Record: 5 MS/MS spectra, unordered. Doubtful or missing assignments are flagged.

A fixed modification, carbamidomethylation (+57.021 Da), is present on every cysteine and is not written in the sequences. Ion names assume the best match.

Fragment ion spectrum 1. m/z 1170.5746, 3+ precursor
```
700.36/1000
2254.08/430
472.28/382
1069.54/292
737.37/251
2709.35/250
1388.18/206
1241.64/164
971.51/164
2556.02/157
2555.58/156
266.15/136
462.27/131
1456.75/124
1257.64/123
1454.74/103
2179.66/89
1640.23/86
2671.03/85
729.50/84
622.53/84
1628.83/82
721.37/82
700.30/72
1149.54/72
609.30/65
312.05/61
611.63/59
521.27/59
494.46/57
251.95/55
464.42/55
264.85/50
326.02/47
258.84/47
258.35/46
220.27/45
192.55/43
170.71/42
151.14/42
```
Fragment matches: 700.36 -> y6+ | 971.51 -> y9+ +GLT | 1454.74 -> y14+ | 721.37 -> b8+ | 1241.64 -> b14+ | 2709.35 -> b29+ | 266.15 -> internal-PPA | 462.27 -> internal-PPAPV | 521.27 -> internal-PPGTPA
Peptide call: GAMPPAPVPPGTPAPPGPATM(ox)M(ox)PDGTLGLTPPTTER
Confidence in the match: 30%
Lower-ranked matches: GAM(ox)PPAPVPPGTPAPPGPATMM(ox)PDGTLGLTPPTTER 20%; GAM(ox)PPAPVPPGTPAPPGPATM(ox)MPDGTLGLTPPTTER 10%

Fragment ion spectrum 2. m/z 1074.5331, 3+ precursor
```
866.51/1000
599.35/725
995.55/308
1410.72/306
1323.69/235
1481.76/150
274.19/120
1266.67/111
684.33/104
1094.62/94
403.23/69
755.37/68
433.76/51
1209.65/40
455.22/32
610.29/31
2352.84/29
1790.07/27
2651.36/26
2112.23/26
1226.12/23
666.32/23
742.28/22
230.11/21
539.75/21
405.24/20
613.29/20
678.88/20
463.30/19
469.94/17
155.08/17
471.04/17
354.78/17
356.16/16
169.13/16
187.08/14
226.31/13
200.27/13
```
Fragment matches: 274.19 -> y2+ +VR | 403.23 -> y3+ +E | 599.35 -> y5+ +PV | 866.51 -> y8+ +PGL | 433.76 -> y8++ | 995.55 -> y9+ +E | 1094.62 -> y10+ +V | 1209.65 -> y11+ +D | 1266.67 -> y12+ +G | 1323.69 -> y13+ +G | 1410.72 -> y14+ +S | 1481.76 -> y15+ +A | 230.11 -> b2+ +TQ | 356.16 -> b4-H2O+ | 455.22 -> b5-H2O+ | 613.29 -> b7-H2O+ | 684.33 -> b8-H2O+ | 755.37 -> b9-H2O+ | 155.08 -> internal-GP
Peptide call: TQGSVSAAAGPVGGGGGAMGGLASGGDVEPGLPVEVR
Confidence in the match: 90%
PTMs: none | Theoretical neutral mass: 3220.5783 Da | Precursor mass error: -0.2 ppm | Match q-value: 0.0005

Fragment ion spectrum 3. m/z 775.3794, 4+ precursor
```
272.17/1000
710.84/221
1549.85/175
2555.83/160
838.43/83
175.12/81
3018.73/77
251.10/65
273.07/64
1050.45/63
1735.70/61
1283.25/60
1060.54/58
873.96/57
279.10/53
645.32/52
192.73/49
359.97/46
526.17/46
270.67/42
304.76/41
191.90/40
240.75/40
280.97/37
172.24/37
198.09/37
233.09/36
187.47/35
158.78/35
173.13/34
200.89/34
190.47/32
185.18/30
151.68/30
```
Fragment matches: 175.12 -> y1+ +R | 272.17 -> y2+ +P | 838.43 -> y14++ | 279.10 -> b2+ +YD | 251.10 -> a2+
Peptide call: YDTDFYVLDKYPLAVRPFYTM(ox)PDPR
Confidence in the match: 60%

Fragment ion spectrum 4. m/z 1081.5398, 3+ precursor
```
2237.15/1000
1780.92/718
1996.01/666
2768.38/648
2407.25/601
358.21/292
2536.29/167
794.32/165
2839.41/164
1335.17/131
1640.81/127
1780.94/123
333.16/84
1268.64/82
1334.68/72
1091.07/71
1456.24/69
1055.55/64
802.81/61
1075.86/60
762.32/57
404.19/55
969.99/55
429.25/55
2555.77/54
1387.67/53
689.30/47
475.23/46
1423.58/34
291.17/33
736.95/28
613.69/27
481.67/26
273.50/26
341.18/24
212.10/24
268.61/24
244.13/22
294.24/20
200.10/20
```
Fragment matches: 358.21 -> y3+ +PNK | 429.25 -> y4+ +A | 1780.92 -> y17+ | 969.99 -> y19++ +GT | 1996.01 -> y20+ +G | 2237.15 -> y23+ +GAI | 2407.25 -> y25+ +GI | 2536.29 -> y26+ +E | 2768.38 -> y28+ +TM | 2839.41 -> y29+ +A | 333.16 -> b3+ +FGQ | 404.19 -> b4+ +A | 475.23 -> b5+ +A | 244.13 -> y2-NH3+ | 341.18 -> y3-NH3+ | 689.30 -> b7-H2O+ | 1075.86 -> precursor-NH3+++ | 200.10 -> internal-QA | 212.10 -> internal-PN
Peptide call: FGQAATMEGIGAIGGTPPAFNRPAPGAEFAPNK
Confidence in the match: 90%
PTMs: none | Theoretical neutral mass: 3241.5979 Da | Precursor mass error: -0.1 ppm | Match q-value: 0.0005

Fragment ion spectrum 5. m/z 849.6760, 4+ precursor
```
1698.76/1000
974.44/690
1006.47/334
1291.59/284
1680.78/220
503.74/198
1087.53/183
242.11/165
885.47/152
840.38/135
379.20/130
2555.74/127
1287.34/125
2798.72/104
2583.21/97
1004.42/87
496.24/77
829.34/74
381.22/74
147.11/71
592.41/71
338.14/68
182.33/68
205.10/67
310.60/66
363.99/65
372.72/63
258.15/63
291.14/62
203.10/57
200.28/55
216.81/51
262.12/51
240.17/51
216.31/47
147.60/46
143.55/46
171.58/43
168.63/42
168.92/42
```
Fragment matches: 147.11 -> y1+ +K | 1006.47 -> y10+ | 503.74 -> y10++ | 885.47 -> b9+ | 258.15 -> y2-H2O+
Peptide call: VSLGDTAQIPSALQGPQATPLAASDPSDSAATTEK
Confidence in the match: 60%

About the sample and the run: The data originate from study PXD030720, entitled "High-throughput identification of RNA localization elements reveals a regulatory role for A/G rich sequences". Organism: Mus musculus. Digestion protease: trypsin. Instrument | Q Exactive HF. These are deconvoluted peaks, so an ion of higher charge, the precursor included, can appear at its 1+ m/z.